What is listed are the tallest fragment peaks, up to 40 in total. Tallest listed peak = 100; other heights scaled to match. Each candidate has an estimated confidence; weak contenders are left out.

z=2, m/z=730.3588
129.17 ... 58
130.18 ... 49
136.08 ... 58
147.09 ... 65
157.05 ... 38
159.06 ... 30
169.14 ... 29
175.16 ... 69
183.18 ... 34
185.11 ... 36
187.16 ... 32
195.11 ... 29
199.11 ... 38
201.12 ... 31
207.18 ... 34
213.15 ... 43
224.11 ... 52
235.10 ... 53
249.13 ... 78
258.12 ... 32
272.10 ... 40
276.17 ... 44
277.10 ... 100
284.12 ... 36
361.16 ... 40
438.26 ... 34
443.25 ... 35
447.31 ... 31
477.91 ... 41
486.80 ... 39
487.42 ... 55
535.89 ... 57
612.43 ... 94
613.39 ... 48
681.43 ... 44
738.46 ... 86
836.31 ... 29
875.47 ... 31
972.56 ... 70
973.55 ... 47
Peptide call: FELPHGS[+79.9663]PQLVR
Confidence: 0.99
PTMs: phosphorylation on S7
Formula: C63H99N18O20P
Theoretical neutral mass: 1458.7021 Da
Error: +0.7 ppm
Explained intensity: 43%
Protein match: Kinase suppressor of Ras 1 (Ksr1, Q61097)
Location: 314-325
Organism: Mus musculus
Precursor neutral mass: 1458.703 Da
Residues the ladder does not order: F1-E2, G6-S7, P8-V11
Matched peaks:
277.10 b2
612.43 y5
738.46 y7-H3PO4
249.13 a2
972.56 y9-H3PO4
175.16 y1
535.89 y9++
487.42 b4 or y8++
613.39 y5 13C
973.55 y8
157.05 y1-H2O
875.47 y8-H3PO4
836.31 y7

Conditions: The sample analysed here came from Mus musculus. MS instrument: Orbitrap Fusion Lumos. Fragment m/z values are accurate only to about 0.5.